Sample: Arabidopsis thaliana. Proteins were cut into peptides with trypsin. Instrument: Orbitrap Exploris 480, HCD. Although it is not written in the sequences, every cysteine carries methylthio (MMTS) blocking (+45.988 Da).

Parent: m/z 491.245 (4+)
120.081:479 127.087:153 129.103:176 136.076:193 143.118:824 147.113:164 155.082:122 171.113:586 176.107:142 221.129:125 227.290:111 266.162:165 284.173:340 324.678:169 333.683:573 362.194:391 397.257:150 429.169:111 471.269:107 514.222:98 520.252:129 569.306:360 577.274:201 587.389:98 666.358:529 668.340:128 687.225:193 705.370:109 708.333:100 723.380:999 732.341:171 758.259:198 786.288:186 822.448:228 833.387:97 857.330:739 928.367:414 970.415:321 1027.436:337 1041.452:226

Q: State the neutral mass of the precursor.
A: Result 1960.951 Da; calc: (m/z − 1.00728) × 4.

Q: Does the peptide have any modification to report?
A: Nope.

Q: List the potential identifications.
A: VACGDEHVVALVGPGDIHK
Chance of being right: 99%

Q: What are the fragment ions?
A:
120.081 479 n/a
127.087 153 GP-28 internal
129.103 176 y1-18
136.076 193 n/a
143.118 824 a2
147.113 164 y1
155.082 122 GP internal
171.113 586 b2
176.107 142 n/a
221.129 125 n/a
227.290 111 n/a
266.162 165 y2-18
284.173 340 y2
324.678 169 y6-18^2
333.683 573 y6^2
362.194 391 y7^2
397.257 150 y3
429.169 111 b8^2
471.269 107 n/a
514.222 98 b10^2
520.252 129 PGDIH internal
569.306 360 y5
577.274 201 n/a
587.389 98 n/a
666.358 529 y6
668.340 128 n/a
687.225 193 n/a
705.370 109 y7-18
708.333 100 n/a
723.380 999 y7
732.341 171 n/a
758.259 198 b7
786.288 186 n/a
822.448 228 y8
833.387 97 n/a
857.330 739 b8
928.367 414 n/a
970.415 321 n/a
1027.436 337 b10
1041.452 226 n/a

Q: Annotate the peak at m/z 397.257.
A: You are looking at y3 at m/z 397.257, which corresponds to the last 3 residues (IHK), charge 1+.

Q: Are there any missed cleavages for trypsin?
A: No missed cleavages.

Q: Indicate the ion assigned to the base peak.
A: Ion y7 is the peak at m/z 723.380: the last 7 residues (GPGDIHK), charge 1+.